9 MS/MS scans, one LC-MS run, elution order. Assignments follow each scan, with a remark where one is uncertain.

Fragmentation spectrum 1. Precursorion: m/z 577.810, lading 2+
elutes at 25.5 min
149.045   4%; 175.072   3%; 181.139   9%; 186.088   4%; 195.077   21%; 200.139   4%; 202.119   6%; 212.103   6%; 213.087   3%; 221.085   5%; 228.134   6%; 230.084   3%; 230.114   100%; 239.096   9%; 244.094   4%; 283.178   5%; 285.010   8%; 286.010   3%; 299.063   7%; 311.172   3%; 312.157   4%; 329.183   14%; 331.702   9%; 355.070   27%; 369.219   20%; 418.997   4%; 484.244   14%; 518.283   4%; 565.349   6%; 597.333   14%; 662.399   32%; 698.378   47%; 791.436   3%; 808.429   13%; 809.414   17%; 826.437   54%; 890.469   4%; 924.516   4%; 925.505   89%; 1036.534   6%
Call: TQVQTIDTSR(+6.02)
Assignment confidence: confident, 99%
Competing matches: none close
PTMs: a heavy SILAC label on R10
Protein match: Rab effector MyRIP (MYRIP, Q8NFW9)
Species: Homo sapiens
Observed mass: 1153.605 Da
Ion assignments:
* 181.139 = y1
* 200.139 = QV-CO internal
* 202.119 = a2
* 212.103 = b2-H2O
* 213.087 = b2-NH3
* 228.134 = QV internal
* 230.114 = b2
* 311.172 = b3-H2O
* 312.157 = b3-NH3
* 329.183 = b3
* 369.219 = y3
* 484.244 = y4
* 518.283 = y9-H2O^2+
* 597.333 = y5
* 698.378 = y6
* 808.429 = y7-H2O
* 809.414 = y7-NH3
* 826.437 = y7
* 925.505 = y8
* 1036.534 = y9-NH3

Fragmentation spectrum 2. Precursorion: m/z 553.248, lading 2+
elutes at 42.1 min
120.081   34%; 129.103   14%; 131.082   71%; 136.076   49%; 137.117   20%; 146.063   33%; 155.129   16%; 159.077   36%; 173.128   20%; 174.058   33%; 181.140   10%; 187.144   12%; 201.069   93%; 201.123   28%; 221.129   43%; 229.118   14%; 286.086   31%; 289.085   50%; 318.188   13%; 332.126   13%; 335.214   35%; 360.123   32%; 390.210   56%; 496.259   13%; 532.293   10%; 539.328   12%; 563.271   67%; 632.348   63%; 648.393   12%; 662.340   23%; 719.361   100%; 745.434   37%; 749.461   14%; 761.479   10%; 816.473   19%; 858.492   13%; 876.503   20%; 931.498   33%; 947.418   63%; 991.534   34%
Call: SAC[+125.0477]GVC[+125.0477]PGR[+6.0201]
Assignment confidence: probable, 90%
Competing matches: none close
Protein match: Large ribosomal subunit protein eL34 (RPL34, P49207)
Species: Homo sapiens
Observed mass: 1104.481 Da
Ion assignments:
* 131.082 = a2
* 159.077 = b2
* 181.140 = y1
* 318.188 = y3-NH3
* 335.214 = y3
* 563.271 = y4
* 662.340 = y5
* 719.361 = y6
* 947.418 = y7

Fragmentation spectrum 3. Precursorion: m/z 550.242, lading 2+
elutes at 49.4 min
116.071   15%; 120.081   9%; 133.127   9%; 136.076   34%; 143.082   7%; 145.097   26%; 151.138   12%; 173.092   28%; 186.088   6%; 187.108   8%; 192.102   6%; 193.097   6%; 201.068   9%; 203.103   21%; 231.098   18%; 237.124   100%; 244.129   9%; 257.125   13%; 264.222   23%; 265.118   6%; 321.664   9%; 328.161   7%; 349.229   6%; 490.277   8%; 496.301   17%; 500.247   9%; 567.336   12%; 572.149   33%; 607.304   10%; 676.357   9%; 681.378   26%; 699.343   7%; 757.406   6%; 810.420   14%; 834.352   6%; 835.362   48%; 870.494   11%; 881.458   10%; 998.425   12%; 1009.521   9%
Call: TYC[+125.0477]C[+125.0477]DLK[+4.0251]
Assignment confidence: probable, 90%
Competing matches: none close
Protein match: Mitochondrial carrier homolog 2 (MTCH2, Q9Y6C9)
Species: Homo sapiens
Observed mass: 1098.469 Da
Ion assignments:
* 133.127 = y1-H2O
* 136.076 = imm. Y
* 151.138 = y1
* 237.124 = a2
* 264.222 = y2
* 265.118 = b2
* 572.149 = C[+125.0477]C[+125.0477]D internal
* 607.304 = y4
* 835.362 = y5
* 998.425 = y6

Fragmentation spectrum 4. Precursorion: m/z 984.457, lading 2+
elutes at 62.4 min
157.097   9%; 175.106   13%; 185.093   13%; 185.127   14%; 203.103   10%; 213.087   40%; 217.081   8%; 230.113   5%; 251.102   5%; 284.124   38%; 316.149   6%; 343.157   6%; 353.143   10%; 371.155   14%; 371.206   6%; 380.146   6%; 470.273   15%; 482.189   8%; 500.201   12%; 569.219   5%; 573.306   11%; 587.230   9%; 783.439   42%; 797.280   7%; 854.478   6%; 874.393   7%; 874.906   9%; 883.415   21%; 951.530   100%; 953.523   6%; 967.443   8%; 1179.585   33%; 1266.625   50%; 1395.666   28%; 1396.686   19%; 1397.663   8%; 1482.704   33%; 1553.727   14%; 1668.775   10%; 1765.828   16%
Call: TTPDASESC[+125.0477]PAPLTTWR[+10.0083]
Assignment confidence: probable, 90%
Competing matches: none close
Protein match: Calmodulin-regulated spectrin-associated protein 1 (CAMSAP1, Q5T5Y3)
Species: Homo sapiens
Observed mass: 1966.899 Da
Ion assignments:
* 175.106 = a2
* 185.093 = b2-H2O
* 185.127 = y1
* 203.103 = b2
* 213.087 = PD internal
* 217.081 = SE internal
* 284.124 = PDA internal
* 371.155 = PDAS internal
* 371.206 = y2
* 500.201 = PDASE internal
* 573.306 = y4
* 587.230 = PDASES internal
* 783.439 = y6
* 854.478 = y7
* 874.393 = y15-H2O^2+
* 874.906 = y15-NH3^2+
* 883.415 = y15^2+
* 951.530 = y8
* 1179.585 = y9
* 1266.625 = y10
* 1395.666 = y11
* 1482.704 = y12
* 1553.727 = y13
* 1668.775 = y14
* 1765.828 = y15

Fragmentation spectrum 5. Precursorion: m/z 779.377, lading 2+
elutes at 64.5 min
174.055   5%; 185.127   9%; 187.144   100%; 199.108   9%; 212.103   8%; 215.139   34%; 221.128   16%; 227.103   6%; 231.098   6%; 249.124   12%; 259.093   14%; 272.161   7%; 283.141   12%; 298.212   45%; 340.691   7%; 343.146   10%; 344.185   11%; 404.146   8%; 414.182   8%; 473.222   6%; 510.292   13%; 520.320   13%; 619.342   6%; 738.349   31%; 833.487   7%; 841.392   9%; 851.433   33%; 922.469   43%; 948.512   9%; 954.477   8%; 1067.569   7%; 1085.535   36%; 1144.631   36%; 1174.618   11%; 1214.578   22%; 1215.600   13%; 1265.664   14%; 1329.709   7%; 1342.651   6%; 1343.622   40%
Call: TIEEYAIC[+125.0477]PDLR[+10.0083]
Assignment confidence: probable, 90%
Competing matches: none close
Protein match: Phosphoglucomutase-like protein 5 (PGM5, Q15124)
Species: Homo sapiens
Observed mass: 1556.739 Da
Ion assignments:
* 185.127 = y1
* 187.144 = a2
* 215.139 = b2
* 231.098 = EE-CO internal
* 259.093 = EE internal
* 298.212 = y2
* 344.185 = b3
* 473.222 = b4
* 510.292 = y4
* 738.349 = y5
* 851.433 = y6
* 922.469 = y7
* 1085.535 = y8
* 1214.578 = y9
* 1343.622 = y10

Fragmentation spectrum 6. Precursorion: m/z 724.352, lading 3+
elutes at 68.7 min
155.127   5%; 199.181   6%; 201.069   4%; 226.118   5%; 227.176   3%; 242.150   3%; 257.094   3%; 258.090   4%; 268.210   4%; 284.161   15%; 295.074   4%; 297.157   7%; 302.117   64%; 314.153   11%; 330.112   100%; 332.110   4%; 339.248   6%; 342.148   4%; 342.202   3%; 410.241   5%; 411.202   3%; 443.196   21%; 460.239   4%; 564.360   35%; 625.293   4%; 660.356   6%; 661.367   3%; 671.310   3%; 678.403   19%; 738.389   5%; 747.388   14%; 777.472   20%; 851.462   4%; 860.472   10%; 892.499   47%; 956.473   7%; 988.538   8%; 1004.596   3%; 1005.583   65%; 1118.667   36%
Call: TNGDNYLYEIQLSSITSSR(+10.01)
Assignment confidence: likely, 80%
Competing matches: none close
Observed mass: 2170.034 Da
Ion assignments:
* 460.239 = y4
* 660.356 = y6
* 747.388 = y7
* 860.472 = y8
* 988.538 = y9

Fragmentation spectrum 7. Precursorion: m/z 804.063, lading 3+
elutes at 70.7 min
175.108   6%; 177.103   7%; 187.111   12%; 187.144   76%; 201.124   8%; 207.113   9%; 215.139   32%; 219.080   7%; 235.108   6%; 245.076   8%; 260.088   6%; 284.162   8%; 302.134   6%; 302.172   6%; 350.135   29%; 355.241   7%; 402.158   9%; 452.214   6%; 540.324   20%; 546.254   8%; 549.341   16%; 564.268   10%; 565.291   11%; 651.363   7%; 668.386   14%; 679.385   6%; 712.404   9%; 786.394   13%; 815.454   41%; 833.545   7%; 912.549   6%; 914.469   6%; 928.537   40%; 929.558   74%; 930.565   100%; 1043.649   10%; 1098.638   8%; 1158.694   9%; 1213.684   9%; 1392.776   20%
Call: SVDETTQAM(+15.99)AFDGIIFQGQSLK(+8.01)
Assignment confidence: probable, 90%
Competing matches: none close
PTMs: oxidation on M9 and a heavy SILAC label on K22
Protein match: Splicing factor U2AF 65 kDa subunit (U2AF2, P26368)
Species: Homo sapiens
Observed mass: 2409.167 Da
Ion assignments:
* 187.111 = b2
* 302.134 = b3
* 355.241 = y3
* 540.324 = y5
* 651.363 = y6-NH3
* 668.386 = y6
* 815.454 = y7
* 928.537 = y8
* 1098.638 = y10
* 1213.684 = y11

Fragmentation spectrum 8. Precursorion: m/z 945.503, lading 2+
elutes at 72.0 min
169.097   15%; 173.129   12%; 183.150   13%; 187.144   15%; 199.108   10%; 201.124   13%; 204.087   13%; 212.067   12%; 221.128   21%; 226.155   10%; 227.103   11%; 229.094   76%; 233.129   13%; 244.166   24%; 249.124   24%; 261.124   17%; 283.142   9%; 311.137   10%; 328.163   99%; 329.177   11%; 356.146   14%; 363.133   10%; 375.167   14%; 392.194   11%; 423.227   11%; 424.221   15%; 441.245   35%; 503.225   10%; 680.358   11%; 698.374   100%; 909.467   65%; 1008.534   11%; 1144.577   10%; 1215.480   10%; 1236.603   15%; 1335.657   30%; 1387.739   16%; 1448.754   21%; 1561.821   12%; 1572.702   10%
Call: NNVLIVC[+125.0477]VPNPPIDEK via the M+1 peak
Assignment confidence: probable, 90%
Competing matches: none close
Protein match: Nuclear pore complex protein Nup50 (NUP50, Q9UKX7)
Species: Homo sapiens
Observed mass: 1888.991 Da (M+1 peak)
Ion assignments:
* 212.067 = b2-NH3
* 229.094 = b2
* 311.137 = b3-NH3
* 328.163 = b3
* 423.227 = b4-H2O
* 424.221 = b4-NH3
* 441.245 = b4
* 680.358 = y6-H2O
* 698.374 = y6
* 909.467 = y8
* 1008.534 = y9
* 1236.603 = y10
* 1335.657 = y11
* 1448.754 = y12
* 1561.821 = y13

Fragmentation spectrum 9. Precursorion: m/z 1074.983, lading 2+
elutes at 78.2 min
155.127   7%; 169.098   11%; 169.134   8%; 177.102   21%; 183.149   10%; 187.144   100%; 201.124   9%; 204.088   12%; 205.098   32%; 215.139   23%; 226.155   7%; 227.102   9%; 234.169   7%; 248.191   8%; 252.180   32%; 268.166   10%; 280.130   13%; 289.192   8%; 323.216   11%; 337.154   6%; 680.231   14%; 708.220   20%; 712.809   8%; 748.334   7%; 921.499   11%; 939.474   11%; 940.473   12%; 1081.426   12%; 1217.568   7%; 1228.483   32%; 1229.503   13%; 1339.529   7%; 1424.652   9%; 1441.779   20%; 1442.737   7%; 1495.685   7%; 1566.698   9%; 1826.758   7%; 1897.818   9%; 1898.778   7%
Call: C[+125.0477]C[+125.0477]NHPYLFPVAAMEAPK[+8.0142]
Assignment confidence: probable, 85%
Competing matches: none close
Protein match: Chromodomain-helicase-DNA-binding protein 4 (CHD4, Q14839)
Species: Homo sapiens
Observed mass: 2147.951 Da
Ion assignments:
* 155.127 = y1
* 234.169 = y2-H2O
* 252.180 = y2
* 268.166 = PVA internal
* 323.216 = y3
* 680.231 = a4
* 708.220 = b4
* 712.809 = b10^2+
* 748.334 = b11^2+
* 921.499 = y9
* 1081.426 = b7
* 1228.483 = b8
* 1441.779 = y13
* 1566.698 = b12
* 1826.758 = b14
* 1897.818 = b15

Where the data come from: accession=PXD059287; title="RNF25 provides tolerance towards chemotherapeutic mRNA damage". Origin (species): Homo sapiens. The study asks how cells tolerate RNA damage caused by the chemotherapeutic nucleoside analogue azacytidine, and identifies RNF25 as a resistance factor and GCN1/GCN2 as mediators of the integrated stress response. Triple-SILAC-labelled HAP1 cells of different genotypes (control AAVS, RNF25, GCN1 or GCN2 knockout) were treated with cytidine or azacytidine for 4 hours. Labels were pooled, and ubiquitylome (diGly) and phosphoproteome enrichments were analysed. Conditions of this sample: strain: HAP1; material: cells; dose: 5 µM; time: 4 hours; extract: diGly (ubiquitin remnant) peptide enrichment. The digesting enzyme was trypsin. Mass spectrometer Q Exactive Plus, fragmentation HCD.